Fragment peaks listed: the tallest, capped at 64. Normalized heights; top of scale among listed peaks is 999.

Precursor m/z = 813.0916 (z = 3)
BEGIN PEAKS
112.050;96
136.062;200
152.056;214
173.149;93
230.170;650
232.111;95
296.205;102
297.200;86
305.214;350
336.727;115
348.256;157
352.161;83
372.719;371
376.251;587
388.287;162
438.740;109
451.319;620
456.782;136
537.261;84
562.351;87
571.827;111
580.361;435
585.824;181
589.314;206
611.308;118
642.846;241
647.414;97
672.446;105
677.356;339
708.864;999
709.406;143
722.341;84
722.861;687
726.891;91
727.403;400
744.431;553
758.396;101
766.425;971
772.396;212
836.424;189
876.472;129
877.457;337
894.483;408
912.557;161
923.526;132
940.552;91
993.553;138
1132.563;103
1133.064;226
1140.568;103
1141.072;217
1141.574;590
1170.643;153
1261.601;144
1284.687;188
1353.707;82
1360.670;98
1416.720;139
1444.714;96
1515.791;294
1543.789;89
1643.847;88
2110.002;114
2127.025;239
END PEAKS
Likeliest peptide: [+304.2071]-APRDPVTENC[+57.0215]VQGEEK[+304.2071] (confidence 0.99)
PTMs: a TMTpro tag on the N-terminus, carbamidomethylation on C10 and a TMTpro tag on K16; Monoisotopic mass: 2436.2564 Da; Precursor error: -1.4 ppm; Cleavages seen: 11 of 15; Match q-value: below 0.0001; Taxon: Homo sapiens; Neutral mass: 2436.253 Da
What each peak is: 766.43 y4, 722.86 b10(2+), 451.32 y1, 376.25 b1, 744.43 b4, 580.36 y2, 894.48 y5, 727.40 b4-NH3, 372.72 b4(2+), 305.21 whole tag, 877.46 y5-NH3, 1515.79 a11, 642.85 b9(2+), 772.40 b11(2+), 836.42 b12(2+), 1284.69 b9, 585.82 b8(2+), 912.56 a6, 348.26 a1, 1170.64 b8, 709.41 y3, 1416.72 a10, 993.55 y6, 923.53 b6-NH3, 876.47 y5-H2O, 438.74 y5-H2O(2+), 1444.71 b10, 940.55 b6, 1543.79 b11, 562.35 y2-H2O

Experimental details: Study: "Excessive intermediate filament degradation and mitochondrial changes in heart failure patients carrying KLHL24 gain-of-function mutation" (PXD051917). The origin of the sample is Homo sapiens. The digestion used trypsin. Acquisition details: instrument Orbitrap Exploris 480, fragmentation HCD.